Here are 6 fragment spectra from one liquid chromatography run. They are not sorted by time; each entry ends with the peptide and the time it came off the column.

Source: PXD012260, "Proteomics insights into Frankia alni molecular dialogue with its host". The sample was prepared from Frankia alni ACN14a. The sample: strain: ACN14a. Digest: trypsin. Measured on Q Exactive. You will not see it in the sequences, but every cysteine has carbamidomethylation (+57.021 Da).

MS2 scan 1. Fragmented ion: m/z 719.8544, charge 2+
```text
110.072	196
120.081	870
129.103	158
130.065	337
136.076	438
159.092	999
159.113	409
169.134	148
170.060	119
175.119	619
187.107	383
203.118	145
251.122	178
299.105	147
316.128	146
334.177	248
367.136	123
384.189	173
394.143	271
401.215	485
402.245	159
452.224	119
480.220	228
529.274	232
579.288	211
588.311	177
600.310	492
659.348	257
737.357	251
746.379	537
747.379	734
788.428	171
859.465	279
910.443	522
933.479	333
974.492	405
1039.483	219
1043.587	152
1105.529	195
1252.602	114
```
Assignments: imm. F 120.081, y1 175.119, y7 746.379, a2 159.113, y9 974.492, b2 187.107, y8 859.465, int FMD 394.143, y6 659.348, b3 334.177, y10 1105.529, y5 588.311, y3 402.245, y11 1252.602
Best match: SVFMDLSAADNLR, confident, 99%
Recorded at 54.0 min

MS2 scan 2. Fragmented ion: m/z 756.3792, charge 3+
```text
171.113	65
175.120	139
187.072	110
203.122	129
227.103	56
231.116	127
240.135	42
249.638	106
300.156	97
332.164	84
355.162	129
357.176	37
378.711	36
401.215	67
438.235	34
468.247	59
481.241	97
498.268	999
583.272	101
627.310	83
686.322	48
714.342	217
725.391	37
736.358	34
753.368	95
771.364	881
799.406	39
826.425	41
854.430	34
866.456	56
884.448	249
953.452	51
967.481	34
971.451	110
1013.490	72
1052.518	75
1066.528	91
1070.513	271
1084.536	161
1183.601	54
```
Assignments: y4 498.268, y7 771.364, y10 1070.513, y8 884.448, y6 714.342, b10 1084.536, y1 175.120, a2 203.122, int PEQ 355.162, b2 231.116, int GE 187.072, b9 971.451, y4 2+ 249.638, int PEQLD 583.272, int LGE 300.156, y4-NH3 481.241, b10-H2O 1066.528, b3 332.164, y5 627.310, y9 1013.490, y3 401.215, int GL 171.113, int PEQL 468.247, int PE 227.103, y11 1183.601, b6 686.322, b7 799.406, int QLD 357.176
Best match: VMTPEQLDGLLGELGSEPPER, confident, 99%
Recorded at 58.5 min

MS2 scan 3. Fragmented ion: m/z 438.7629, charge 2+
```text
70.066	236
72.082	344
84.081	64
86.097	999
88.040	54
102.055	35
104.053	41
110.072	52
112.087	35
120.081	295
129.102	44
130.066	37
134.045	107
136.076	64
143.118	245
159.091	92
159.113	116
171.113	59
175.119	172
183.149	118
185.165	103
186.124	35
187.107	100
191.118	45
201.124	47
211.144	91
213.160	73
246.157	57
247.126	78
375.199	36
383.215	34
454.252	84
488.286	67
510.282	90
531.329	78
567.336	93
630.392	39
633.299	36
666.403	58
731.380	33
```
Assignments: imm. L/I 86.097, imm. V 72.082, imm. F 120.081, y1 134.045, int VL-CO 185.165, y2 247.126, b5 531.329, int VL 213.160, imm. K-NH3 84.081, imm. D 88.040, b6 630.392, b2 186.124
Best match: GKFVVVLD, probable, 95%
Recorded at 45.8 min

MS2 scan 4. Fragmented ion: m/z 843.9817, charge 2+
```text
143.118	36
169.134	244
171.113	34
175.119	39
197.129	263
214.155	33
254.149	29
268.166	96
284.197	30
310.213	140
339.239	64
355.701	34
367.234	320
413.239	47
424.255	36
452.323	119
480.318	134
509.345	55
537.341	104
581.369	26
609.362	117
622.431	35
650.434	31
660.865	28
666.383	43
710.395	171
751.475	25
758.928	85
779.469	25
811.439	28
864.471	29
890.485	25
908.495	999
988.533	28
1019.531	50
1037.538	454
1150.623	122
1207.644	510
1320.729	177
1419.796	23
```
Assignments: y10 908.495, y13 1207.644, y11 1037.538, b4 367.234, int PV 197.129, int PV-CO 169.134, y14 1320.729, y8 710.395, int IPV 310.213, b5 480.318, y12 1150.623, a5 452.323, int PVLGIE 609.362, b6 537.341, b3 268.166, y16 2+ 758.928, a4 339.239, a6 509.345, y11-H2O 1019.531, int LGIE 413.239, y1 175.119, a2 143.118, b2 171.113, int LGI 284.197, y9 811.439, y14 2+ 660.865, a8 751.475, y10-H2O 890.485, b8 779.469, y15 1419.796
Best match: GIPVLGIEPTPGPAAAAR, confident, 99%
Recorded at 52.8 min

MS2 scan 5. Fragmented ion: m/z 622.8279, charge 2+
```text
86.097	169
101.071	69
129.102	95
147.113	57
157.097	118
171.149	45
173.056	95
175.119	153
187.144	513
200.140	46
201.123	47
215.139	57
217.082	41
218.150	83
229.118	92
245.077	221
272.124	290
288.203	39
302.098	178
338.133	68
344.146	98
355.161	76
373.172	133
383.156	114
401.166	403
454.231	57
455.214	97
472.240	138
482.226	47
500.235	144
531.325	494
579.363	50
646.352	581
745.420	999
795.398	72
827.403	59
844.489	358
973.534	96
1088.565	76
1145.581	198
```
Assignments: y7 745.420, y6 646.352, y5 531.325, b4 401.166, y8 844.489, b3 272.124, int DE 245.077, y11 1145.581, int GDE 302.098, imm. L/I 86.097, y1 175.119, b5 500.235, a5 472.240, a4 373.172, b2 157.097, b4-H2O 383.156, int DEV 344.146, y9 973.534, int GD 173.056, a2 129.102, int EV 229.118, y10 1088.565, b5-H2O 482.226, int EV-CO 201.123, int DE-CO 217.082, y2 288.203
Best match: VGDEVVDGSVLR, confident, 99%
Recorded at 38.8 min

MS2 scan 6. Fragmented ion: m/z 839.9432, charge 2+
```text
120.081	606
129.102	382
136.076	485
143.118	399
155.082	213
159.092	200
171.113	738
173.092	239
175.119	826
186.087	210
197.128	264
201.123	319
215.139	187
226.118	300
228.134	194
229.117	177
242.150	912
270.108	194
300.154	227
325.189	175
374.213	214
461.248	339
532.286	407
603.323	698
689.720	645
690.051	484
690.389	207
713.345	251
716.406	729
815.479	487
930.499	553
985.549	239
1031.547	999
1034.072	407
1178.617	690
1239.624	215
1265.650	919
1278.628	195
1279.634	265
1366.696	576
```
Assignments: y11 1031.547, y13 1265.650, b3 242.150, y1 175.119, b2 171.113, y8 716.406, y7 603.323, y12 1178.617, imm. F 120.081, y14 1366.696, y10 930.499, y9 815.479, y6 532.286, a2 143.118, y5 461.248, int AT 173.092, y4 374.213, int AT-H2O 155.082
Best match: GLAATSFTDVLAASGAAR, confident, 99%
Recorded at 55.0 min